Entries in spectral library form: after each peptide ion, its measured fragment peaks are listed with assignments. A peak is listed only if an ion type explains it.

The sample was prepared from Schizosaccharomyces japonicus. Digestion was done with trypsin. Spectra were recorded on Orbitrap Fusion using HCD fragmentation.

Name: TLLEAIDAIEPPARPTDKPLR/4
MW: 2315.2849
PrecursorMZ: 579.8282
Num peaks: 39
102.055 2 immonium E
187.143 27 a2+
215.138 18 b2+
229.117 2 internal-ID
243.133 11 internal-LE
300.155 6 internal-AID
314.170 12 internal-LEA
328.221 3 b3+
371.189 2 internal-AIDA
416.578 10 y11+++
416.912 14 y11+++ 13C
427.254 2 internal-LLEA
429.196 4 internal-EAID
457.269 2 b4+
510.291 3 b5-H2O+
513.350 24 y4+
528.304 4 b5+
575.838 12 y10++
615.360 2 y11-H2O++
615.850 4 y11-NH3++
624.364 100 y11++
679.879 5 y12-H2O++
680.379 7 y12-NH3++
688.885 36 y12++
745.427 22 y13++
745.928 22 y13++ 13C
756.412 6 b7+
780.945 20 y14++
809.436 4 b8-H2O+
826.483 2 y7+
827.452 5 b8+
829.951 3 y15-NH3++
838.459 41 y15++
838.961 51 y15++ 13C
895.005 7 y16++
895.500 13 y16++ 13C
922.522 2 b9-H2O+
930.523 10 y17++
931.019 16 y17++ 13C
Est. probability: 99%

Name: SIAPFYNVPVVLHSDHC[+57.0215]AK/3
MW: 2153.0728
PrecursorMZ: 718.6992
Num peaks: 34
173.128 33 a2+
201.122 36 b2+
272.160 7 b3+
296.194 6 internal-VPV
377.181 5 internal-YNV
378.180 4 y3+
408.191 11 internal-PFY
425.181 8 internal-FYN
484.218 4 y8++
515.239 12 y4+
522.234 17 internal-PFYN
621.301 35 internal-PFYNV
628.313 47 y16+++
628.646 100 y16+++ 13C
631.817 46 y11++
651.990 14 y17+++
681.350 9 y12++
681.854 12 y12++ 13C
738.374 18 y13++
738.873 31 y13++ 13C
811.907 8 b15-NH3++
819.904 48 y14++
820.405 75 y14++ 13C
854.354 21 y7+
893.436 21 y15++
893.938 36 y15++ 13C
933.457 6 y16-NH3++
941.964 33 y16++
942.466 60 y16++ 13C
967.435 19 y8+
977.476 14 y17++
977.979 20 y17++ 13C
1066.503 7 y9+
1262.626 50 y11+
Est. probability: 99%

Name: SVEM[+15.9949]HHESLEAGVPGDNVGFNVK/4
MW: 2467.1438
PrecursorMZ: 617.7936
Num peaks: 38
147.112 3 y1+
155.081 2 internal-PG
159.112 2 a2+
246.181 3 y2+
270.108 10 internal-PGD
319.139 5 internal-GFN
360.222 3 y3+
384.151 20 internal-PGDN
477.193 5 b8++
483.220 6 internal-PGDNV
507.290 4 y4+
514.761 3 y10-H2O++
515.255 15 y10-NH3++
523.767 50 y10++
533.735 5 b9++
564.314 61 y5+
598.256 22 b10++
624.771 3 b11-H2O++
625.271 4 b11-H2O++ 13C
633.775 18 b11++
634.276 18 b11++ 13C
653.281 9 b12-H2O++
662.285 100 b12++
663.385 6 y6+
711.820 23 b13++
777.426 9 y7+
866.350 4 b7+
892.453 5 y8+
903.387 3 b17++
903.892 4 b17++ 13C
932.450 6 y9-NH3+
949.473 16 y9+
953.369 3 b8+
1029.498 6 y10-NH3+
1046.526 14 y10+
1323.556 3 b12+
1324.568 5 b12+ 13C
1422.631 3 b13+
Est. probability: 98%

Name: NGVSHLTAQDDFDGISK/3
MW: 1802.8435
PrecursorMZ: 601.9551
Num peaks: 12
172.071 20 b2+
234.144 30 y2+
404.249 48 y4+
519.279 39 y5+
666.342 70 y6+
762.388 29 b8-H2O+
763.371 43 b8-NH3+
767.363 28 y14++
780.396 32 b8+
781.363 59 y7+
896.392 100 y8+
1007.425 40 y9-NH3+
Est. probability: 99%